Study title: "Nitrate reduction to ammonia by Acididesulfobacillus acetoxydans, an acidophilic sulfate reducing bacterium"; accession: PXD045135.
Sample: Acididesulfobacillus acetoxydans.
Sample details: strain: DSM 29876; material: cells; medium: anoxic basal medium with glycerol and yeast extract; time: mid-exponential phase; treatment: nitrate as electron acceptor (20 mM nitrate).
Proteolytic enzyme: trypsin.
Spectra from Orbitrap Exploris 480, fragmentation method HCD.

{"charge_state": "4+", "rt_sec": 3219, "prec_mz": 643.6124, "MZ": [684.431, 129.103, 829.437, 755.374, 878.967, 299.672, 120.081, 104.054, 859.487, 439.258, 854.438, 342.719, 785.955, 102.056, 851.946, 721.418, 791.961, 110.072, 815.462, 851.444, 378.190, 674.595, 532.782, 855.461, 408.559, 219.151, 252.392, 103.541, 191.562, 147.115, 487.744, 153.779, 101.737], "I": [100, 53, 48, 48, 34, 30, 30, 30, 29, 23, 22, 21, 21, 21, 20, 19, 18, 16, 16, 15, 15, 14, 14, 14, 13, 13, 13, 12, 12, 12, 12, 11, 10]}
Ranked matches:
1. TGRDPVEVFETALKNVMPVLEVK	fairly confident, 90%
Modifications: none; Formula: C115H191N29O35S; Cleavages seen: 8 of 22; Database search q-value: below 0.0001; Measured neutral mass: 2570.420 Da
Peak identities: y6 = 684.43; y1-H2O = 129.10; b15^2 = 829.44; b7 = 755.37; b16^2 = 878.97; F immonium = 120.08; M immonium = 104.05; y15^2 = 859.49; int PVLE = 439.26; b8 = 854.44; y6^2 = 342.72; y14^2 = 785.96; E immonium = 102.06; y13^2 = 721.42; y7 = 815.46; b7^2 = 378.19; y1 = 147.12